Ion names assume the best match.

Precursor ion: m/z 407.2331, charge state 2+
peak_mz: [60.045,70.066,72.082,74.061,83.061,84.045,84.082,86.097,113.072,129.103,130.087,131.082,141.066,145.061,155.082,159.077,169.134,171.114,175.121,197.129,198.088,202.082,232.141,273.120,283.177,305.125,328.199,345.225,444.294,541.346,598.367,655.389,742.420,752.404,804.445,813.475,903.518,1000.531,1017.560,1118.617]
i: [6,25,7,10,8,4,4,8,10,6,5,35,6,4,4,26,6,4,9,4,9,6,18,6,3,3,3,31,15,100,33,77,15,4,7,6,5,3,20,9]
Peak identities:
y1 +R: 175.121
y2 +G: 232.141
y3 +L: 345.225
y4 +V: 444.294
y5 +P: 541.346
y6 +G: 598.367
y7 +G: 655.389
y7 2+: 328.199
y8 +S: 742.420
b2 +AS: 159.077
b4 +GG: 273.120
b2-H2O: 141.066
b3-H2O: 198.088
a2: 131.082
int(SG): 145.061
int(GP): 155.082
int(PV-CO): 169.134
int(LG): 171.114
int(PV): 197.129
int(SGG): 202.082
immonium S: 60.045
immonium P: 70.066
immonium V: 72.082
immonium L/I: 86.097
Suggested sequence: ASGGPVLGR, probability 99%
Matched intensity: 81%; Bonds covered: 8 of 8; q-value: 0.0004; Protein's organism: Homo sapiens; Precursor neutral mass: 812.452 Da; Stretches of unproven order: none

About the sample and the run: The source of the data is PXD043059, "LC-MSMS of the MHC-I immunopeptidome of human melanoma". Material from Homo sapiens was analysed. The sample: extract: MHC class I immunoprecipitated peptides. Was there a digestion step? No, the peptides were measured without protease treatment. Mass spectrometer: orbitrap.